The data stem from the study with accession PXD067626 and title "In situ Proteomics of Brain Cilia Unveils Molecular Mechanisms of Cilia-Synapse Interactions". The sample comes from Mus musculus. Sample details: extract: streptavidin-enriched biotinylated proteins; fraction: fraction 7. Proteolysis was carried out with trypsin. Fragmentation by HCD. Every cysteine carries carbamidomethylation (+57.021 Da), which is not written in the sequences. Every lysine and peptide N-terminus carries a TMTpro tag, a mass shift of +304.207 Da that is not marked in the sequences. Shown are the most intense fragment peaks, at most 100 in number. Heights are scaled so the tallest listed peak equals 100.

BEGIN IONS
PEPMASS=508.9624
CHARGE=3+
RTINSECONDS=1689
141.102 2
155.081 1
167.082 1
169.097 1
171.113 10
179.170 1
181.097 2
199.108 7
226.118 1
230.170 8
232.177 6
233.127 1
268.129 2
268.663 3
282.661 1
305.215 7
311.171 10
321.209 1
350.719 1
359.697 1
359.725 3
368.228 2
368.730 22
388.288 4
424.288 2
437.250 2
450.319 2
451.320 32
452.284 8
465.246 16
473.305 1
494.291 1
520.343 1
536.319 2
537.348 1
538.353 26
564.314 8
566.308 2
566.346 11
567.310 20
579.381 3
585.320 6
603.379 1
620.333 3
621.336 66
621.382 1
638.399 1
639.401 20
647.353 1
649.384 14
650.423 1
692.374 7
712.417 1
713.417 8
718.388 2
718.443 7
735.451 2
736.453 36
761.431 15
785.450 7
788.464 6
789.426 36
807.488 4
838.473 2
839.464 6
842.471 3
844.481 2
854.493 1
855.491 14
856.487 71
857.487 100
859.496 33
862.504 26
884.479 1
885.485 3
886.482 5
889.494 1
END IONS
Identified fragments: 451.320 y1 +K, 538.353 y2 +S, 639.401 y3 +T, 736.453 y4 +P, 368.730 y4++, 807.488 y5 +A, 465.246 b1 +C, 564.314 b2 +V, 621.336 b3 +G, 718.388 b4 +P, 789.426 b5 +A, 886.482 b6 +P, 520.343 y2-H2O, 718.443 y4-H2O, 359.725 y4-H2O++, 437.250 a1, 536.319 a2, 761.431 a5, 226.118 int GPA, 305.215 cleaved tag
First choice: CVGPAPTSK
Estimated probability: 99%
Modified residues: only the fixed ones; Elemental formula: C54[13C]14H115N13[15N]4O19S; Mass error: +1.8 ppm; Intensity explained: 41%; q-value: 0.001; Source protein: Propionyl-CoA carboxylase alpha chain, mitochondrial (Pcca, Q91ZA3); Residues: 107-115; Observed mass: 1523.865 Da; Peptide ends: one end was not made by the enzyme; Order not fixed by the main ion series: none